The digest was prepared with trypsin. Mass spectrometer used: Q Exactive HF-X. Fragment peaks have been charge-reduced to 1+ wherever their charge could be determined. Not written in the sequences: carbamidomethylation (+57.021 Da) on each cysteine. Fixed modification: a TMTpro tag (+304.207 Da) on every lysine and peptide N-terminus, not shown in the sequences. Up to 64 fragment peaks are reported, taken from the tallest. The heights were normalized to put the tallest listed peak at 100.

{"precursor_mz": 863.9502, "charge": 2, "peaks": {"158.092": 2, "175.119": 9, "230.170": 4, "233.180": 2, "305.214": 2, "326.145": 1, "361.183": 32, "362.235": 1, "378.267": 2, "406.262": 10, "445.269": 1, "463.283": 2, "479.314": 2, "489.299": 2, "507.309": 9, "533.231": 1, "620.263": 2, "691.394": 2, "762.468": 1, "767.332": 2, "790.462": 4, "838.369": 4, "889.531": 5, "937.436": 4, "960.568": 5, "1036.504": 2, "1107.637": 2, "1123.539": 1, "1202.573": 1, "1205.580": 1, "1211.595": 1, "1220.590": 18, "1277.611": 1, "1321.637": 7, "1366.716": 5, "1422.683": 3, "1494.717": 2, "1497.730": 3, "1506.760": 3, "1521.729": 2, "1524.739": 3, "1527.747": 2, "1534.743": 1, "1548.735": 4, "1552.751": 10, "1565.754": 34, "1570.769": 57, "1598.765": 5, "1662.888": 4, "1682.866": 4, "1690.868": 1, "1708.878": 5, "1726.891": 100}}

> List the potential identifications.
TTPSVVAFSGDGER
Chance of being right: 0.99
Could also be: none close

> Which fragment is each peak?
175.119 y1 | 361.183 y3 | 533.231 y5 | 620.263 y6 | 767.332 y7 | 838.369 y8 | 937.436 y9 | 1036.504 y10 | 1123.539 y11 | 1220.590 y12 | 1321.637 y13 | 406.262 b1 | 507.309 b2 | 691.394 b4 | 790.462 b5 | 889.531 b6 | 960.568 b7 | 1107.637 b8 | 1366.716 b11 | 158.092 y1-17 | 1202.573 y12-18 | 489.299 b2-18 | 378.267 a1 | 479.314 a2 | 762.468 a5 | 1726.891 precursor | 305.214 whole tag

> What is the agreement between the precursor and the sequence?
The error is 0.0 ppm, given a calculated m/z of 863.9502.

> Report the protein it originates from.
Stress-70 protein, mitochondrial (LOC103051062, A0A9F2WH82), residues 80 to 93.

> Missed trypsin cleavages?
Missed cleavages: none.

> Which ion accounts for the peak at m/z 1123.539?
Assignment for m/z 1123.539: y11, i.e. the last 11 residues (SVVAFSGDGER), charge 1+.